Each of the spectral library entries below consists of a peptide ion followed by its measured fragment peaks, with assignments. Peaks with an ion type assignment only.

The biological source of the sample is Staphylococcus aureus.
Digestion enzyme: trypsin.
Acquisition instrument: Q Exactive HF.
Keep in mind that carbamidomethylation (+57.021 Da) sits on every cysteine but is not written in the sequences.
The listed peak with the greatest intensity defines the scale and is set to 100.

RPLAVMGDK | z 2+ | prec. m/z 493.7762
70.0658 48 imm(P)
72.0815 27 imm(V)
84.0814 100 imm(K-NH3)
86.0970 33 imm(L/I)
88.0400 9 imm(D)
101.1078 6 imm(K)
104.0534 39 imm(M)
112.0874 11 imm(R-NH3)
129.1025 93 y_1-H2O
130.0865 82 y_1-NH3
147.1130 86 y_1
183.1494 10 internal PL-CO
211.1447 6 internal PL
237.1351 8 b_2-NH3
244.1295 7 y_2-H2O
262.1399 22 y_2
282.1816 9 internal PLA
319.1616 27 y_3
367.2459 5 b_3
410.2877 8 a_4
438.2824 27 b_4
450.2019 13 y_4
509.3563 31 a_5
520.3245 5 b_5-NH3
537.3511 43 b_5
640.3974 18 a_6
668.3924 14 b_6
697.4191 9 a_7
725.4142 14 b_7
823.4130 7 b_8-NH3
840.4399 22 b_8
Reliability: secure, 99%

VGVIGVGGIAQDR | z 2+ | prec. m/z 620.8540
86.0971 100 imm(L/I)
101.0715 10 imm(Q)
112.0873 7 imm(R-NH3)
129.1025 24 a_2
143.1181 7 internal IG-CO
157.0974 16 b_2
158.0926 17 y_1-NH3
171.1132 7 internal IG
175.1192 93 y_1
185.1285 9 internal IA
185.1652 10 internal VI-CO
213.1599 5 internal VI
214.1189 15 internal GVG
228.1346 19 internal GGI
256.1658 27 b_3
270.1811 6 internal GVI
313.1872 12 internal IAQ
327.2031 8 internal GVIG
489.2417 8 y_4
659.3477 11 y_6
716.3687 48 y_7
815.4371 14 y_8
872.4593 58 y_9
985.5447 14 y_10
Reliability: secure, 99%